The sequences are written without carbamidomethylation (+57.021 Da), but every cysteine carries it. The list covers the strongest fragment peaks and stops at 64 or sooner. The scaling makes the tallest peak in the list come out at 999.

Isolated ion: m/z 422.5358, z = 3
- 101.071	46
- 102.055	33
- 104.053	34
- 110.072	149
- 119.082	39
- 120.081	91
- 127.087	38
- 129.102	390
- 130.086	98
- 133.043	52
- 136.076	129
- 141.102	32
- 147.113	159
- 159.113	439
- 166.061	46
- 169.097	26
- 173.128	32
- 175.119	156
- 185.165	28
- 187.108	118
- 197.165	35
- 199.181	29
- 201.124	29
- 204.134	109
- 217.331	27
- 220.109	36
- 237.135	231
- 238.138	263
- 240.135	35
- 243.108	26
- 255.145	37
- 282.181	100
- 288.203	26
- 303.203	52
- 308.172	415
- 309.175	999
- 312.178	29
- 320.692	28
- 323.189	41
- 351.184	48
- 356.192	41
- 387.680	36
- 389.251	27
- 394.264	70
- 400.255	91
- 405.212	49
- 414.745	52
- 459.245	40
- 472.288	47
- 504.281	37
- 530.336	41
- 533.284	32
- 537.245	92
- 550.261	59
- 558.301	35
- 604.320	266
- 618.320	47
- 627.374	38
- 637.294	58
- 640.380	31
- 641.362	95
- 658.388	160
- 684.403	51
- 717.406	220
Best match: TQYVHSPYDR (uncertain, 60%)
Measured neutral mass: 1264.586 Da
Peak assignments: 101.071: imm Q, 110.072: imm H, 136.076: imm Y, 175.119: y1, 387.680: y6(2+), 537.245: b9-18(2+), 550.261: y4, 637.294: y5

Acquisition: The material is from Homo sapiens. Sample details: material: brain tissue; clinical group: idiopathic Parkinson's disease. Cleaved with trypsin. The instrument in this experiment was Q Exactive HF; ions were fragmented by HCD.